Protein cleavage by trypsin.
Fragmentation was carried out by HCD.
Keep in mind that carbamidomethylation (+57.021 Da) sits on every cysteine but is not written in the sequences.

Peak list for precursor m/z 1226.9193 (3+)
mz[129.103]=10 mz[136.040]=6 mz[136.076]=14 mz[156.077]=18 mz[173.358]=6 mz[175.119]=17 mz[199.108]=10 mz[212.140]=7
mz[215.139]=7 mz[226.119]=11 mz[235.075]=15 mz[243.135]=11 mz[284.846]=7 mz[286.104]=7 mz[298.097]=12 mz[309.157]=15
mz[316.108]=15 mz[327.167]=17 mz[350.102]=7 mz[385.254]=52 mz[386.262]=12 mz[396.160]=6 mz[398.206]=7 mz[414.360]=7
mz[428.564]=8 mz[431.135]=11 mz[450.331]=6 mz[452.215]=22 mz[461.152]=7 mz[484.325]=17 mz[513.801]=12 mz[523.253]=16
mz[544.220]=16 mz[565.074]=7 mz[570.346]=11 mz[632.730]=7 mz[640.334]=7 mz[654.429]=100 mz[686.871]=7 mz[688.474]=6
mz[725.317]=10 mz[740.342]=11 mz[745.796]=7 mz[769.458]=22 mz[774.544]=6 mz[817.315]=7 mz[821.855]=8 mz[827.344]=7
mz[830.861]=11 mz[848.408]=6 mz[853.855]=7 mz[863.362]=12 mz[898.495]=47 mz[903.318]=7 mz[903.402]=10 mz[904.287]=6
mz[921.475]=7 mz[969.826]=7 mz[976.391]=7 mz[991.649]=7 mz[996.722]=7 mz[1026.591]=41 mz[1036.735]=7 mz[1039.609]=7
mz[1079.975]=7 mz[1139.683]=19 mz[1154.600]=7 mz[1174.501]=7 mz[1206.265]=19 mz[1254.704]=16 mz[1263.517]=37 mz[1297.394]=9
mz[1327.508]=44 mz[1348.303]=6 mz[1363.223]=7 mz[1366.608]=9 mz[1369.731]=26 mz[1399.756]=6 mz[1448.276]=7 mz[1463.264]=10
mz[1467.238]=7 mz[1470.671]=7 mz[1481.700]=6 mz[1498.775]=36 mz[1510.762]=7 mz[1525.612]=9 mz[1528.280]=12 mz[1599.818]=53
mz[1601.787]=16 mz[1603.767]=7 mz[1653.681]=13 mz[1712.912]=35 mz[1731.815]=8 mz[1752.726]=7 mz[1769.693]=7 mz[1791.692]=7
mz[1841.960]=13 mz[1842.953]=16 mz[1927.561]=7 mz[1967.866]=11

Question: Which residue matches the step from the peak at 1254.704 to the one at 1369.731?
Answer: They sit 115.027 apart, and that matches aspartate (D) (residue mass 115.027).

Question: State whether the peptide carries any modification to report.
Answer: Yes, modified as follows: oxidation on M2.

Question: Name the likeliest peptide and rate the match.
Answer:
#1 SM[+15.9949]DFEEAERSEPTQALELTEDDIKEDGIVPLR (confidence 0.99)

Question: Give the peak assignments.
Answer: [(175.12, "y1"), (385.25, "y3"), (484.33, "y4"), (654.43, "y6"), (769.46, "y7"), (898.50, "y8"), (1026.59, "y9"), (513.80, "y9^2+"), (1139.68, "y10"), (570.35, "y10^2+"), (1254.70, "y11"), (1369.73, "y12"), (1498.78, "y13"), (1599.82, "y14"), (1712.91, "y15"), (1841.96, "y16"), (921.48, "y16^2+"), (235.08, "b2"), (350.10, "b3"), (1327.51, "b11"), (1525.61, "b13"), (1653.68, "b14"), (827.34, "b14^2+"), (286.10, "b3-CH4SO"), (1263.52, "b11-CH4SO"), (853.86, "b15-H2O^2+"), (199.11, "int(PT)"), (215.14, "int(LT)"), (243.14, "int(LE)"), (309.16, "int(PTQ-H2O)"), (327.17, "int(PTQ)"), (398.21, "int(PTQA)"), (461.15, "int(TEDD)"), (640.33, "int(PTQALE)"), (1842.95, "y16 iso1")]

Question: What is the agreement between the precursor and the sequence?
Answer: The theoretical m/z is 1226.9158, which gives an error of +2.9 ppm.

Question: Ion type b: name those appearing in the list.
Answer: b2, b3, b11, b13 and b14.